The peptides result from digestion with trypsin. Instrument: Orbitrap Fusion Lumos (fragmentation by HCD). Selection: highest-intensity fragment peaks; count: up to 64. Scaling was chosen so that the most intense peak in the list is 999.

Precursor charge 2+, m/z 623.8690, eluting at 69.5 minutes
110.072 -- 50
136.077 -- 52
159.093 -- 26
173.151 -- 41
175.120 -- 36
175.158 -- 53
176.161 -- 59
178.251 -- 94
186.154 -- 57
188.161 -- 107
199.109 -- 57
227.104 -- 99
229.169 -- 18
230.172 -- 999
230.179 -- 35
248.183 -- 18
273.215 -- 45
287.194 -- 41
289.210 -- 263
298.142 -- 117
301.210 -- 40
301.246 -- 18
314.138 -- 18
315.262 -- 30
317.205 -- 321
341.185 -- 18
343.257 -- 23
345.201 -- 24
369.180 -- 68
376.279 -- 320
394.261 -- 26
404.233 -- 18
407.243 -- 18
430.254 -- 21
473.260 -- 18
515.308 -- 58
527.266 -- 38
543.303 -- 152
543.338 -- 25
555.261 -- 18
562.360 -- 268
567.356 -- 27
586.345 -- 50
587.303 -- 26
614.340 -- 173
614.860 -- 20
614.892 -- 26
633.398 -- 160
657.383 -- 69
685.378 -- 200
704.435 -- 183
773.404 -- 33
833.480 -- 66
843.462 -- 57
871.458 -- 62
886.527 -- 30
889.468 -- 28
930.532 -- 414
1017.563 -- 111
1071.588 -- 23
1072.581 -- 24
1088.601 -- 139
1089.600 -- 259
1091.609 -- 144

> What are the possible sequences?
(tmt)-SPEAAWK(tmt)
Match confidence: 99%

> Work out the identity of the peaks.
230.17 [tag ion], 930.53 [y6], 317.21 [b1], 376.28 [y1], 562.36 [y2], 289.21 [a1], 685.38 [b5], 704.44 [y4], 614.34 [b4], 633.40 [y3], 543.30 [b3], 298.14 [internal-PEA], 227.10 [internal-PE], 657.38 [a5], 369.18 [internal-PEAA], 833.48 [y5], 871.46 [b6], 515.31 [a3], 843.46 [a6], 199.11 [internal-PE-CO], 586.35 [a4], 159.09 [imm W], 614.86 [p-H2O^2], 555.26 [internal-PEAAW]

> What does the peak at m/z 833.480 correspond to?
m/z 833.480: y5, the last 5 residues (EAAWK), charge 1+.

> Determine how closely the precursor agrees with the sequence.
Calculated m/z: 623.8634; error: +8.9 ppm.

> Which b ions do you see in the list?
b1, b3, b4, b5 and b6.